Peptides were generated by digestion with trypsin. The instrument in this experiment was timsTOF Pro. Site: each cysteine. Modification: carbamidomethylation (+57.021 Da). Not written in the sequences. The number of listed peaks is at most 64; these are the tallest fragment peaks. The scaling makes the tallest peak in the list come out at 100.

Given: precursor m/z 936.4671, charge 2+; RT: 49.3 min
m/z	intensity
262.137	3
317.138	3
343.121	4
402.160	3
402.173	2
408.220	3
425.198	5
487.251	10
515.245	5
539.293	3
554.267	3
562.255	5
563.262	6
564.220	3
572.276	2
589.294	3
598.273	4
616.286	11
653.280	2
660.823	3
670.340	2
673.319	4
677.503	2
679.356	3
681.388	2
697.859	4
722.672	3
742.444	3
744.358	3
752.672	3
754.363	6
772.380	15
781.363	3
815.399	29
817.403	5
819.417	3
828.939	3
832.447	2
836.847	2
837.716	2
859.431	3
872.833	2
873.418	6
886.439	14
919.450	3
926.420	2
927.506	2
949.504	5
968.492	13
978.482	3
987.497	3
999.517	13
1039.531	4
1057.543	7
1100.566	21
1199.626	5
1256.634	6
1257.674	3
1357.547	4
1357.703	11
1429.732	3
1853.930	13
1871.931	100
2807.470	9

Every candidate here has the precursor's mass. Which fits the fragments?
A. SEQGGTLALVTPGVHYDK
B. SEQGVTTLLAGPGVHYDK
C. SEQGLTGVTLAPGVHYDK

(C)

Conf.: confident
Explained peaks:
* 262.14 = y2
* 317.14 = a3
* 402.16 = b4
* 425.20 = y3
* 487.25 = a5
* 515.25 = b5
* 554.27 = int(PGVHY)
* 562.26 = y4
* 598.27 = b6-H2O
* 616.29 = b6
* 670.34 = y13-H2O²⁺
* 673.32 = b7
* 679.36 = y13²⁺
* 754.36 = b8-H2O
* 772.38 = b8
* 815.40 = y7
* 819.42 = y16-H2O²⁺
* 873.42 = b9
* 886.44 = y8
* 968.49 = b10-H2O
* 999.52 = y9
* 1039.53 = b11-H2O
* 1057.54 = b11
* 1100.57 = y10
* 1199.63 = y11
* 1256.63 = y12
* 1357.70 = y13
* 1429.73 = b15-H2O
* 1871.93 = precursor